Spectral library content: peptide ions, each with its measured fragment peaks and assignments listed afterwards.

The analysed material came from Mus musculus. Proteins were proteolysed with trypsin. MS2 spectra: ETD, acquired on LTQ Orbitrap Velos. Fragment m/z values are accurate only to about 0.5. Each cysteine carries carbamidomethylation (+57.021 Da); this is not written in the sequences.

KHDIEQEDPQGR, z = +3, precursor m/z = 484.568
283.3 15 c2
467.0 8
501.8 44
502.8 100
503.7 11
506.5 11
511.5 12 c4
514.3 11
519.8 14
520.8 49
531.8 7
538.1 7
538.8 15
539.7 11
555.9 10
557.0 7
557.7 14
626.0 11
640.6 10 c5
645.4 11
653.4 11
662.6 8
668.8 13
853.4 10
951.3 11
952.7 8
961.5 15
969.0 26
970.6 8
1005.3 6
1042.9 7
1170.5 25 z10
1171.8 12
1206.7 7
1237.4 8 c10
1276.1 8
1294.4 13 c11
1296.7 6
1307.5 25 z11
1308.5 16
Est. probability: 99%